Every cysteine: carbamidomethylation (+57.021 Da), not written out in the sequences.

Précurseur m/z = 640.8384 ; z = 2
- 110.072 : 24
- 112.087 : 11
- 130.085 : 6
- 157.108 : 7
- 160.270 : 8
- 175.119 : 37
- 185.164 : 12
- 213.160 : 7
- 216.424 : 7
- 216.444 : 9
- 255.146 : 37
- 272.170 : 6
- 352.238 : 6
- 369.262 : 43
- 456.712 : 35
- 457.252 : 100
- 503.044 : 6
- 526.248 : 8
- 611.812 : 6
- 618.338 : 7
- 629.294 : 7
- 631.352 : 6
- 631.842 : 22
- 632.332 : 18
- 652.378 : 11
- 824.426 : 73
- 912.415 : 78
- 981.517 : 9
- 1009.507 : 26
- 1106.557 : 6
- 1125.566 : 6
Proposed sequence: IVRPGEGDGGAPR - confident
PTMs: none | Elemental formula: C53H89N19O18 | Monoisotopic mass: 1279.6633 Da | Bonds covered: 6 of 12 | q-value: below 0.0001 | Protein's organism: Frankia alni | Measured neutral mass: 1279.662 Da | Stretches of unproven order: I1-V2, P4-E6, G7-D8, G9-A11
Fragment annotation: y(5) 457.252, y(10) 912.415, b(8) 824.426, b(3) 369.262, y(1) 175.119, y(2)-NH3 255.146, y(10)++ 456.712, b(11) 1009.507, precursor-NH3++ 632.332, a(2) 185.164, immonium R-NH3 112.087, b(6) 652.378, a(11) 981.517, y(11)-NH3++ 526.248, y(7) 629.294, b(2) 213.160, y(1)-H2O 157.108, b(12) 1106.557, b(3)-NH3 352.238, y(2) 272.170

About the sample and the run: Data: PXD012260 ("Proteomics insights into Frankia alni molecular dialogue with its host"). The sample is from Frankia alni ACN14a. The sample: strain: ACN14a. Protease used: trypsin. What were the spectra measured on? Q Exactive.